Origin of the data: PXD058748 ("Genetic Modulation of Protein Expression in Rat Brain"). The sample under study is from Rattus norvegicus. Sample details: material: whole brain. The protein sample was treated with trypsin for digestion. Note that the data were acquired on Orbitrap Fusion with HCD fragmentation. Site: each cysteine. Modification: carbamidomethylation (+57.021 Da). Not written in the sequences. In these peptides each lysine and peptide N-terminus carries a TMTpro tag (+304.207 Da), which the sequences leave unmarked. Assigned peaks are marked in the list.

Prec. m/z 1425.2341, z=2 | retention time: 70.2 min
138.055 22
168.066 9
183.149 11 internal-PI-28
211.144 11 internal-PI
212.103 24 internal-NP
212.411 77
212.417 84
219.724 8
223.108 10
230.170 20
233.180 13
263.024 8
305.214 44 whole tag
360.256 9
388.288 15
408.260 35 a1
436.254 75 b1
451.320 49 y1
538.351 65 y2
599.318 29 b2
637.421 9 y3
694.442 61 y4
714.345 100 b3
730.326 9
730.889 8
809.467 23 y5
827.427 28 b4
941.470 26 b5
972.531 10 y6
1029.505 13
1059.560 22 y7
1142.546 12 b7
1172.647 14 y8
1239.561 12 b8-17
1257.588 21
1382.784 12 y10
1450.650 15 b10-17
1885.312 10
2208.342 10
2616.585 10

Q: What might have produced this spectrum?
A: MYDLNSNNPNPIISYDGVSK
Probability correct: 0.99
Alternatives: none close

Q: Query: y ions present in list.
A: y1, y2, y3, y4, y5, y6, y7, y8 and y10.

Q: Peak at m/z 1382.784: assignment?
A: That's y10 at m/z 1382.784, in other words the last 10 residues (PIISYDGVSK), charge 1+.